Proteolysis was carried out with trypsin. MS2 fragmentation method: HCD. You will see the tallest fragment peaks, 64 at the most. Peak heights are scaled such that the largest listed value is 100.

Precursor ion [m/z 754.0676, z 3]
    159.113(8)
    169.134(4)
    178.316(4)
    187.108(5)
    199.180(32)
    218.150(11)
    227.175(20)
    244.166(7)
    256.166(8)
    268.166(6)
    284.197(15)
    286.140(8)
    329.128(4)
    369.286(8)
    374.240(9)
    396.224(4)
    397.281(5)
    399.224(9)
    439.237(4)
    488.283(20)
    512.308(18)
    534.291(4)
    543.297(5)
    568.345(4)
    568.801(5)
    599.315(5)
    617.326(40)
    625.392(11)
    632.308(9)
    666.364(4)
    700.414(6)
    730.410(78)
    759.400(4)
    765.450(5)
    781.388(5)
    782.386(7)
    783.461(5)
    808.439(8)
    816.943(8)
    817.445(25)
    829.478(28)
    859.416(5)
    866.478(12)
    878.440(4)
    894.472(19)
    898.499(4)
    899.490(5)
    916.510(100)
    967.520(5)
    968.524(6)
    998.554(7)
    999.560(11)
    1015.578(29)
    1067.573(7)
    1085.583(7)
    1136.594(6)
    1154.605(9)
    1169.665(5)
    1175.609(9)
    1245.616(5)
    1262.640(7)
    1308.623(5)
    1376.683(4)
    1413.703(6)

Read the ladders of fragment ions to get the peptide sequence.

Precursor: m/z 754.0676; charge: 3+; neutral mass: 2259.181 Da.

Stepping through the y ions from the C-terminus, beginning from water plus a proton (19.018):
y2 218.150: +199.132 = a gap that could be A + K
y 374.240: +156.090 = a gap that could be R, or G + V
y 488.283: +114.043 = N
y 617.326: +129.043 = E
y 730.410: +113.084 = L/I
y 829.478: +99.068 = V
y 916.510: +87.032 = S
y 1015.578: +99.068 = V
y 1175.609: +160.031 = C(+57.02)
y 1262.640: +87.031 = S
y 1376.683: +114.043 = N
From the last y ion to the intact peptide (MH+): 883.51 = a gap, not read here

b ladder as read from the N-terminus, with a proton (1.007) as the base:
b2 227.175: +226.168 = tentatively L/I + L/I
b3 284.197: +57.022 = G
b4 397.281: +113.084 = L/I
b5 512.308: +115.027 = D
b6 625.392: +113.084 = L/I
b8 783.461: +158.069 = a gap that could be A + S, or G + T
b10 998.554: +215.093 = a gap that could be N + T, or Q + S
b11 1085.583: +87.029 = S
b12 1245.616: +160.033 = C(+57.02)

b 783.461 plus y 1376.683 differs from the neutral mass plus two protons by 101.05 = T

From these steps alone: [226.168]GLDL[158.069]TNSC[Carbamidomethyl]VSVLEN[156.090][199.132]. Leu and Ile weigh the same, so both are written L.

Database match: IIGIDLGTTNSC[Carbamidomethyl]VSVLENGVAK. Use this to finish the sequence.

- II: calculated 226.168, observed 226.168
- GT: calculated 158.069, observed 158.069
- GV: calculated 156.090, observed 156.090
- AK: calculated 199.132, observed 199.132
Calculated mass 2259.178 Da; observed 2259.181 Da.

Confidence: very high
Fragment ions:
159.113,y(3)++
187.108,int. VS
199.180,a(2)+
218.150,y(2)+
227.175,b(2)+
284.197,b(3)+
286.140,int. GID
369.286,a(4)+
374.240,y(4)+
397.281,b(4)+
399.224,int. IGID
488.283,y(5)+
512.308,b(5)+
599.315,y(6)-H2O+
617.326,y(6)+
625.392,b(6)+
730.410,y(7)+
765.450,b(8)-H2O+
781.388,y(15)-NH3++
783.461,b(8)+
829.478,y(8)+
898.499,y(9)-H2O+
899.490,y(9)-NH3+
916.510,y(9)+
998.554,b(10)+
1015.578,y(10)+
1067.573,b(11)-H2O+
1085.583,b(11)+
1175.609,y(11)+
1245.616,b(12)+
1262.640,y(12)+
1376.683,y(13)+
1413.703,b(14)-H2O+
Looks chimeric with: YGYKPTAIPVAVDALAVFVHK (3+, m/z 753.76): y(6)+ 700.414, b(8)+ 894.472, y(9)+ 999.560, y(11)+ 1169.665